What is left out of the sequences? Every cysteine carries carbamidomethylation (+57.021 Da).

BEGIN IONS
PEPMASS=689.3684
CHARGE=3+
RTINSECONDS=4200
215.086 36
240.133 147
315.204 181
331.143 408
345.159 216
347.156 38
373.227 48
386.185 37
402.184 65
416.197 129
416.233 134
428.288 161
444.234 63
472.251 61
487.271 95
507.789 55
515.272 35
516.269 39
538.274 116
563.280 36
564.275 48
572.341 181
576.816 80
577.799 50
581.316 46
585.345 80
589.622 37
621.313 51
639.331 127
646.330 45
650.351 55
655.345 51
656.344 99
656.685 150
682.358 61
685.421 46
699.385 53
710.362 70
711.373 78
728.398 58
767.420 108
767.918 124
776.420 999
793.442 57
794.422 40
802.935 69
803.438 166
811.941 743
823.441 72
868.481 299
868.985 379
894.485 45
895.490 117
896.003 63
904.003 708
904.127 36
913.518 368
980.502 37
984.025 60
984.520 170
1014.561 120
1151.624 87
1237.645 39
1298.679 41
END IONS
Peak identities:
* 315.204 = y3
* 331.143 = b3
* 345.159 = int CAI
* 386.185 = int FHT
* 416.197 = int CAIA
* 416.233 = a4
* 428.288 = y4
* 444.234 = b4
* 487.271 = a5
* 507.789 = y10^2+
* 515.272 = b5
* 538.274 = int PGVFH
* 572.341 = y6
* 656.344 = y19^3+
* 656.685 = y19^3+ isotope
* 685.421 = y7
* 699.385 = y13^2+
* 767.420 = y15-H2O^2+
* 767.918 = y15-NH3^2+
* 776.420 = y15^2+
* 802.935 = y16-H2O^2+
* 803.438 = y16-NH3^2+
* 811.941 = y16^2+
* 868.481 = y17^2+
* 868.985 = y17^2+ isotope
* 904.003 = y18^2+
* 913.518 = y9
* 984.025 = y19^2+
* 1014.561 = y10
* 1151.624 = y11
* 1298.679 = y12
Putative peptide: VCAIAPGVFHTPMLGSLPAK
Confidence in the match: firm
Runners-up: none in contention
Chemical formula: C94H152N24O24S2
Precursor mass error: -0.9 ppm
Neutral mass: 2065.083 Da
Stretches of unproven order: P6-G7, P12-M13, G15-S16, P18-K20

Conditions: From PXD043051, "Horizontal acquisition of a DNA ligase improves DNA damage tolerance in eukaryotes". The biological material was derived from Adineta vaga. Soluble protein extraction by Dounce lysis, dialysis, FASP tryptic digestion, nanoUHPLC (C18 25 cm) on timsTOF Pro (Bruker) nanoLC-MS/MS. The sample: material: whole animal soluble protein extract. Digestion of the proteins employed trypsin. These spectra were measured on timsTOF Pro.